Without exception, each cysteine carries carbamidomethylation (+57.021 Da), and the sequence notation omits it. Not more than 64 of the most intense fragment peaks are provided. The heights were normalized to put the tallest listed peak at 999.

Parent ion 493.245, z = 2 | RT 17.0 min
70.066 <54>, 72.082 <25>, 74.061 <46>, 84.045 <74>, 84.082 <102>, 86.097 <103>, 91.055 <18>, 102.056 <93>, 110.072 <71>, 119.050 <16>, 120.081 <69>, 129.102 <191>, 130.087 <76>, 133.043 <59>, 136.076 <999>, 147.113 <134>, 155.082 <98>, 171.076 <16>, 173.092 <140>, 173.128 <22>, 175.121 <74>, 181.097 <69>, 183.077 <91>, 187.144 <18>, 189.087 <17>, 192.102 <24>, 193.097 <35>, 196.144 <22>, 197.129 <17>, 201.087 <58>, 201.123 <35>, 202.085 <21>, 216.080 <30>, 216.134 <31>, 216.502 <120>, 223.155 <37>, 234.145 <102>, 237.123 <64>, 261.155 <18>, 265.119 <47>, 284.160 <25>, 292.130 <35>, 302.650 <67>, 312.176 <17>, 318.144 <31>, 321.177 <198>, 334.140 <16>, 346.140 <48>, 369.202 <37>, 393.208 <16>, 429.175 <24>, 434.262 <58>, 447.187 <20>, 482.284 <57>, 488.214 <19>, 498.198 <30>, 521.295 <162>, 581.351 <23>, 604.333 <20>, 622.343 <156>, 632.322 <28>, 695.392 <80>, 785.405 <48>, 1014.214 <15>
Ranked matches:
* EAYTSISSK (99%)
PTMs: none; Elemental formula: C42H68N10O17; Calculated monoisotopic mass: 984.4764 Da; Cleavages seen: 7 of 8; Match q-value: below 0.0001; Taxon: Echinococcus multilocularis; Observed mass: 984.475 Da
Annotated peaks:
immonium T 74.061
immonium E-H2O 84.045
immonium K-NH3 84.082
immonium L/I 86.097
a1 102.056
y1-H2O 129.102
y1-NH3 130.087
immonium Y 136.076
y1 147.113
TS-H2O internal 171.076
a2 173.092
SI-CO internal 173.128
b2-H2O 183.077
TS internal 189.087
b2 201.087
SI internal 201.123
y2-H2O 216.134
y2 234.145
YT-CO internal 237.123
YT internal 265.119
y3 321.177
b3-H2O 346.140
y7 2+ 393.208
y4 434.262
b4-H2O 447.187
y5 521.295
y6-H2O 604.333
y6 622.343
y7 785.405
Another precursor seems to contribute: YQNVLGHR/2 at m/z 493.76, with y1 175.121, b2 292.130, y2 312.176, y3 369.202, y4 482.284, y5 581.351, y6 695.392

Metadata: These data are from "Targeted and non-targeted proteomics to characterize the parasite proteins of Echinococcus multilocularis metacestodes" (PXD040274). Organism of origin: Echinococcus multilocularis. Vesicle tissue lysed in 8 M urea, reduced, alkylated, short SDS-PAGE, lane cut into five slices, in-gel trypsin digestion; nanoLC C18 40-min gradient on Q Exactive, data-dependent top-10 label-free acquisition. Sample details: material: metacestode vesicle tissue; method: nanoLC C18, Q Exactive, data-dependent label-free. Peptides were generated by digestion with trypsin. Fragmentation: HCD.